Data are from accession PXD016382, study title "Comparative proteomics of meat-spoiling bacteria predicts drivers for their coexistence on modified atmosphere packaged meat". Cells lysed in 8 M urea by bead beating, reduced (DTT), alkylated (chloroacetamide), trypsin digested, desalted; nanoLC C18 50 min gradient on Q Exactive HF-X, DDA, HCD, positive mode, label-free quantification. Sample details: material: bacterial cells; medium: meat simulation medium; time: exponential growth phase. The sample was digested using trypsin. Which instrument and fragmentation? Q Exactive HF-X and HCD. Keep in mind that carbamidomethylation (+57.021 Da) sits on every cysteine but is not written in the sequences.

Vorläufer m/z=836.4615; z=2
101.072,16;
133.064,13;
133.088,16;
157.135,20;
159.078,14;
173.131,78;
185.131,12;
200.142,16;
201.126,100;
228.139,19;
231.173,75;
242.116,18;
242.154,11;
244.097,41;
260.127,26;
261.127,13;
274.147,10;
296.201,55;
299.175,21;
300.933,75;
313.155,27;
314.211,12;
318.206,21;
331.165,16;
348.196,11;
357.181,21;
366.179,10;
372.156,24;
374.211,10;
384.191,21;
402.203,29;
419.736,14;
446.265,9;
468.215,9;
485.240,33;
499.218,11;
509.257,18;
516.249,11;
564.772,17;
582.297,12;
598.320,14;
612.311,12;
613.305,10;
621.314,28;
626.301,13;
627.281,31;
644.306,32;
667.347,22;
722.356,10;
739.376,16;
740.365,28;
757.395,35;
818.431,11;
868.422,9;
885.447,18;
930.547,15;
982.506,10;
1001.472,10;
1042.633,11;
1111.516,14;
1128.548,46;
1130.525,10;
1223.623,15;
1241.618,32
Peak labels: y2 +LV 231.173; y3 +S 318.206; b2 +SA 159.078; b3 +T 260.127; b4 +A 331.165; b5 +A 402.203; b6 +N 516.249; b7 +Q 644.306; b8 +I 757.395; b9 +Q 885.447; b11 +DQ 1128.548; b12 +L 1241.618; b3-H2O 242.116; b4-H2O 313.155; b5-H2O 384.191; b6-NH3 499.218; b7-H2O 626.301; b7-NH3 627.281; b8-H2O 739.376; b8-NH3 740.365; b9-NH3 868.422; b11-NH3 1111.516; b12-H2O 1223.623; int(LLS-H2O) 296.201; int(LLS) 314.211; int(IQD) 357.181; int(QDQ) 372.156; int(QIQD) 485.240; imm(Q) 101.072
Top candidate: SATAANQIQDQLLSLV
Assignment confidence: 0.99
Chemical formula: C71H122N20O26; Monoisotopic mass: 1670.8839 Da; Share of listed intensity explained: 50%; Taxon: Carnobacterium maltaromaticum